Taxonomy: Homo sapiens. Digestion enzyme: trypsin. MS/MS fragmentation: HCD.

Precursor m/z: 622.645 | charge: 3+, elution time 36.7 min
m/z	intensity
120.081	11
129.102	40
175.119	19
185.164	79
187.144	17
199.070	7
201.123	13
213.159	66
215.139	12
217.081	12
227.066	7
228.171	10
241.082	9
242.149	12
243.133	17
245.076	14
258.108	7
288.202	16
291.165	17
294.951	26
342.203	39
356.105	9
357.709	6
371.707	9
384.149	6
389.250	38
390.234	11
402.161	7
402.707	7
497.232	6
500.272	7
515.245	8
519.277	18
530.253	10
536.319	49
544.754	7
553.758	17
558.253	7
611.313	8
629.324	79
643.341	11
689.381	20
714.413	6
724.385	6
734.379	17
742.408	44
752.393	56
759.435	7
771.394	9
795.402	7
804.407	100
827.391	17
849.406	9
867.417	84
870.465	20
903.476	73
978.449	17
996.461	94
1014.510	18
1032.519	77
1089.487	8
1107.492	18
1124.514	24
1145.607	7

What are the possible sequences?
VKGGASELQEDESFTLR
Chance of being right: 0.98

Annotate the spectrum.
[(120.08, "imm. F"), (175.12, "y1+"), (187.14, "int(TL-CO)"), (199.07, "int(SE-H2O)"), (215.14, "int(TL)"), (217.08, "int(SE)"), (227.07, "int(ED-H2O)"), (228.17, "b2+"), (242.15, "int(LQ)"), (243.13, "int(EL)"), (245.08, "int(ED)"), (258.11, "int(QE)"), (288.20, "y2+"), (371.71, "b8++"), (389.25, "y3+"), (536.32, "y4+"), (553.76, "y9-H2O++"), (611.31, "b7-H2O+"), (629.32, "b7+"), (714.41, "a8+"), (734.38, "y6-H2O+"), (742.41, "b8+"), (752.39, "y6+"), (849.41, "y7-H2O+"), (867.42, "y7+"), (870.47, "b9+"), (978.45, "y8-H2O+"), (996.46, "y8+"), (1107.49, "y9-NH3+"), (1124.51, "y9+")]
Probable second peptide in the scan: VLEVNGIEVSGK, charge 2, m/z 622.35; its peaks: b2+ 213.16, y3+ 291.17, b3+ 342.20, y4+ 390.23, y5+ 519.28, y7+ 689.38